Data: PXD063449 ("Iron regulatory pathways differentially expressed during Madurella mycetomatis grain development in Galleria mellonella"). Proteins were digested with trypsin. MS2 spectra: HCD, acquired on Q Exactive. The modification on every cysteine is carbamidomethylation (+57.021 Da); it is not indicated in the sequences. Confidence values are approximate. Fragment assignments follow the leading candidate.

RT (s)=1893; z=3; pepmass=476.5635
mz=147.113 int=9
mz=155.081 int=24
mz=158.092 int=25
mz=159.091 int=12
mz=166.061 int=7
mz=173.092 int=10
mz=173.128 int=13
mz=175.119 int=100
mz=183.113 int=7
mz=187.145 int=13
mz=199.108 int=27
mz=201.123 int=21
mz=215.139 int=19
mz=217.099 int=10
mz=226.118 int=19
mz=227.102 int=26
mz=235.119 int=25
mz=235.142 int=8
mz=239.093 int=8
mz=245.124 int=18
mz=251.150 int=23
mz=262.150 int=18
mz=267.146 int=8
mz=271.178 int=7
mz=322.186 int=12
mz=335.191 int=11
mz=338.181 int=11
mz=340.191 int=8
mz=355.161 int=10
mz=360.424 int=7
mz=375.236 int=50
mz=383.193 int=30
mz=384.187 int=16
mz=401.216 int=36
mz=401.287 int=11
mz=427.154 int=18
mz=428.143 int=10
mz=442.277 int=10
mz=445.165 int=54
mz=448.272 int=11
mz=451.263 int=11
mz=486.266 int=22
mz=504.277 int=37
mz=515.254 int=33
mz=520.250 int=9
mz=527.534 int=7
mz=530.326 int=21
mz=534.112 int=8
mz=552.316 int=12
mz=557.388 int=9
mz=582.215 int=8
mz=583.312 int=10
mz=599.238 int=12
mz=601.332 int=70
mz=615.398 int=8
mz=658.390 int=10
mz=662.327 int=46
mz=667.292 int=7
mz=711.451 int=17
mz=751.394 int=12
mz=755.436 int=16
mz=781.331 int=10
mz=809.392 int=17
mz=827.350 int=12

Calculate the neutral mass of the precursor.
Evaluating 3 × (m/z − 1.00728) gives 1426.669 Da.

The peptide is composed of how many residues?
Residues: 12.

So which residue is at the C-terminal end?
Arginine, i.e. R.

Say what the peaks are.
175.12 -> y1 | 262.15 -> y2 | 375.24 -> y3 | 504.28 -> y4 | 601.33 -> y5 | 445.17 -> b3 | 599.24 -> b5 | 827.35 -> b7 | 158.09 -> y1-17 | 245.12 -> y2-17 | 486.27 -> y4-18 | 427.15 -> b3-18 | 383.19 -> int(PGLD)

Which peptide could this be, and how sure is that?
CFHPGLDPELSR
Probability: 0.99

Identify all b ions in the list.
b3, b5 and b7.

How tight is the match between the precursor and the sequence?
Expected m/z 476.5627; deviation +1.6 ppm.

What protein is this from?
S-adenosylmethionine-dependent methyltransferase-like protein (MMYC01_209880, A0A175VQ48), residues 760 to 771.

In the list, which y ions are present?
y1, y2, y3, y4 and y5.